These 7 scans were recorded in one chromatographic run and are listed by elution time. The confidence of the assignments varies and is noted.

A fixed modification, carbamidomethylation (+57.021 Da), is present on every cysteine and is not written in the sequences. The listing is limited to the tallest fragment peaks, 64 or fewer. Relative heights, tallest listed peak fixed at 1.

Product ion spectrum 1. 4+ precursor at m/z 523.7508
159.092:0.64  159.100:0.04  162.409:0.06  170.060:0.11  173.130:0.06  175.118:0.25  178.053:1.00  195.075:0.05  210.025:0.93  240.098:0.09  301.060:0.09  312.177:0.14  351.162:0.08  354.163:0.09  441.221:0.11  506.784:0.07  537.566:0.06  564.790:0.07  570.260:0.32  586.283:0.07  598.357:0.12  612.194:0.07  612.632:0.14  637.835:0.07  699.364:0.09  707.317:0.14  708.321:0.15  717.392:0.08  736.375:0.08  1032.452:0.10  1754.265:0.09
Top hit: EQWEERIQVWHEEHR selected as M+1 (90%)
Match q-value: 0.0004
Fragment matches:
  159.092 Imm-W
  570.260 y4
  175.118 y1
  708.321 y5 isotope
  312.177 y2
  707.317 y5
  441.221 y3
  240.098 b2-H2O
  354.163 y5^2

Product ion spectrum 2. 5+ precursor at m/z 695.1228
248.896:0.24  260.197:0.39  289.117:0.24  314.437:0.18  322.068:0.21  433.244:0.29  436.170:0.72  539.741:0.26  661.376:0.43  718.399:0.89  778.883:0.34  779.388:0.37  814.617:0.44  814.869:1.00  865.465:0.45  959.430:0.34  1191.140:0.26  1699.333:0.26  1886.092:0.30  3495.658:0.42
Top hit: TLSAGSHAEHDGKPYCNSPCYSALFGPKGFGR selected as M+3 (60%)
Fragment matches:
  718.399 y7
  865.465 y8
  661.376 y6
  779.388 y14^2 isotope
  959.430 y17^2
  778.883 y14^2

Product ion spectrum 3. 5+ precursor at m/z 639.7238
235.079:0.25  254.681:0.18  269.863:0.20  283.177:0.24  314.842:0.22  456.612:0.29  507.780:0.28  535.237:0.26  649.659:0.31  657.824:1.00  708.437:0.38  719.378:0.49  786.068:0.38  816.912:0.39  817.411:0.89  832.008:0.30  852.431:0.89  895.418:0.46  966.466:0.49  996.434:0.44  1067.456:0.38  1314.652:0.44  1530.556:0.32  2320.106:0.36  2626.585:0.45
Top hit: VTQGQEPPHLMSLFQGKPMMVHNGGTSRK selected as M+2 (60%)
Fragment matches:
  657.824 y12^2
  719.378 y7
  1314.652 y12
  786.068 y21^3
  2320.106 b21-NH3
  283.177 int GKP

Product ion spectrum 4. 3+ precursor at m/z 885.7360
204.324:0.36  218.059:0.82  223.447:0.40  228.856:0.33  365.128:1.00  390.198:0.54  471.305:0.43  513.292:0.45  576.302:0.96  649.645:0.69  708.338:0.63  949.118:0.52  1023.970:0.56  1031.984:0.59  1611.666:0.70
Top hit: CGFNLSSALGGDHGNYGSNAVSVNEK selected as M+1 (60%)
Fragment matches:
  365.128 b3
  576.302 y5
  218.059 b2
  1031.984 y21^2
  390.198 y3

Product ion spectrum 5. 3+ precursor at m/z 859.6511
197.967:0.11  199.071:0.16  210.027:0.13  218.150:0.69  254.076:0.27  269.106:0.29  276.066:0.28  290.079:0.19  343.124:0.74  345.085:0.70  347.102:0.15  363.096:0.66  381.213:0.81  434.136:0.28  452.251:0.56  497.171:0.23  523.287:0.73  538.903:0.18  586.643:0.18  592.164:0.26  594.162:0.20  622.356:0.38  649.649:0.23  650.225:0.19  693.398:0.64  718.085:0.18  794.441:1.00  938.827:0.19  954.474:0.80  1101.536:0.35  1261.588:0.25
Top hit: DSCACDSGGDCECFCTAVAAYAK selected as M+2 (99%)
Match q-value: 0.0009
Fragment matches:
  794.441 y8
  381.213 y3
  954.474 y9
  523.287 y5
  345.085 b3-H2O
  218.150 y2
  363.096 b3
  693.398 y7
  452.251 y4
  622.356 y6
  1101.536 y10
  434.136 b4
  276.066 int CD
  1261.588 y11
  594.162 b5
  290.079 int CE
  347.102 int ACD

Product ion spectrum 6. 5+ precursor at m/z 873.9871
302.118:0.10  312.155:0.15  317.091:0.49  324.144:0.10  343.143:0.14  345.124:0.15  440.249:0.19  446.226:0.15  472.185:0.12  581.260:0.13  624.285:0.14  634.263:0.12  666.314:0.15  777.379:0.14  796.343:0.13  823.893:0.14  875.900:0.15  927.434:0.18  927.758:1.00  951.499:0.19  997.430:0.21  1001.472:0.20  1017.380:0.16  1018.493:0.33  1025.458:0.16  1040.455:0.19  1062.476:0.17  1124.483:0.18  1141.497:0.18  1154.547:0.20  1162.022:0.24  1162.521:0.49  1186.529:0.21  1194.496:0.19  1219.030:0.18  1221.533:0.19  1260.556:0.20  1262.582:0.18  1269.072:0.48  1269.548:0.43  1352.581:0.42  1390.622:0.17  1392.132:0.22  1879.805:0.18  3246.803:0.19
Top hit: TMSSCPDVKTSFENPCSLSIENEKYAQHWCSMLSDPK selected as M+2 (55%)
Fragment matches:
  1162.521 y19^2 isotope
  1162.022 y19^2
  997.430 y16^2
  1260.556 y10
  1194.496 b11
  927.434 y23^3
  1390.622 y23^2
  446.226 y4
  875.900 y14^2
  777.379 y7
  302.118 b3-H2O

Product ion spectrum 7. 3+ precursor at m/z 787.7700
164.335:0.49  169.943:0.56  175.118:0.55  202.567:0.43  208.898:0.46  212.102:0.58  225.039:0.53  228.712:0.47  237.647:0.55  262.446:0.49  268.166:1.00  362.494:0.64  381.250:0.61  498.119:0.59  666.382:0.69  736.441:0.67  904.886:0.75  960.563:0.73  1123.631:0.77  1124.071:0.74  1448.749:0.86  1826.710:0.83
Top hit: PGILLGDVFPNFEAETTIGKIK selected as M+2 (60%)
Fragment matches:
  268.166 b3
  960.563 y9
  666.382 b7
  381.250 b4

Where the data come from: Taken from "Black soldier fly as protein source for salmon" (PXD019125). The sample derives from Salmo salar. Recorded for this sample: material: skin mucus; time: 7 weeks of feeding. Enzyme used for proteolysis: trypsin. MS2 spectra: HCD, acquired on Q Exactive.